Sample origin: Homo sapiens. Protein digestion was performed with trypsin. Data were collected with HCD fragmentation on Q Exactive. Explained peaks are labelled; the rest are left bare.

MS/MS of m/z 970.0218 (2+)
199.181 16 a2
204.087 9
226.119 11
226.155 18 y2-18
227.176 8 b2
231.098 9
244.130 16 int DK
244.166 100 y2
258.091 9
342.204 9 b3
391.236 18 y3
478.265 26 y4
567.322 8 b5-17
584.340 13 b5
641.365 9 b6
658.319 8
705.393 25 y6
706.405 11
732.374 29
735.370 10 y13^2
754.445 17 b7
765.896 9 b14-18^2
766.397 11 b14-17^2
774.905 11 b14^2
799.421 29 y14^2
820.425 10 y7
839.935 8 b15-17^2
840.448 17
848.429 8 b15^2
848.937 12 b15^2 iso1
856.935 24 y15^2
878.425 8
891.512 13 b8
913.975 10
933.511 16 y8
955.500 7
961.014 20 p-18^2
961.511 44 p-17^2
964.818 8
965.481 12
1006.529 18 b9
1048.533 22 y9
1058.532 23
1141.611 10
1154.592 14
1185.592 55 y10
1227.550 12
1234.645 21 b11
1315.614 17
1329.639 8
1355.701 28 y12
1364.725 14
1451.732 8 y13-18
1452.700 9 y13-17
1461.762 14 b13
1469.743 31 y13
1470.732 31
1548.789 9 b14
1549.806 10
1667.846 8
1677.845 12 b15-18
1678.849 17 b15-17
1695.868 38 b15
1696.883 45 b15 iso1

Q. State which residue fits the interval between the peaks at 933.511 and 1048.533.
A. Spacing 115.022 -> aspartate (D), residue mass 115.027.

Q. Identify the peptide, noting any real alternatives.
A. IIDKNGIHDLDNISFPK (0.99)

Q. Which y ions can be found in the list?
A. y2, y3, y4, y6, y7, y8, y9, y10, y12, y13, y14 and y15.

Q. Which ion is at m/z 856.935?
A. m/z 856.935: y15^2, the last 15 residues (DKNGIHDLDNISFPK), charge 2+.

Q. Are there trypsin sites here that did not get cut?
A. 1: after K4.

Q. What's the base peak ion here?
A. The annotation at m/z 244.166 is y2, which stands for the last 2 residues (PK), charge 1+.